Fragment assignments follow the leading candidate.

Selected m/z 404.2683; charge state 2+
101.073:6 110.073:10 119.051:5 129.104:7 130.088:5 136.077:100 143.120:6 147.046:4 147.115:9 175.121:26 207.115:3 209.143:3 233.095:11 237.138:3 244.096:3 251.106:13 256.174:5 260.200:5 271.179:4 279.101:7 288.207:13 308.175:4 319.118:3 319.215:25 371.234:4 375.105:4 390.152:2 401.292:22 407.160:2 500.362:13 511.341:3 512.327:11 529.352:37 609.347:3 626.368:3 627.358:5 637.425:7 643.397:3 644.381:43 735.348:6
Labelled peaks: 175.121 is y1, 288.207 is y2, 401.292 is y3, 500.362 is y4, 637.425 is y5, 319.215 is y5²⁺, 308.175 is b3, 271.179 is y2-NH3, 143.120 is a2, 110.073 is imm. H
Leading candidate: AVHVILR, near certain, 99%
Modifications: none | Calculated monoisotopic mass: 806.5127 Da | Mass error: +11.6 ppm | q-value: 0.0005 | Measured neutral mass: 806.522 Da | Residues whose order the peaks leave open: A1-V2

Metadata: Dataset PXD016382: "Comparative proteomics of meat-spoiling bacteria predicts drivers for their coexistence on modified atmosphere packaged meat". Recorded for this sample: material: bacterial cells; medium: meat simulation medium; time: exponential growth phase. The proteins were cleaved with trypsin. Acquisition details: instrument Q Exactive HF-X, fragmentation HCD.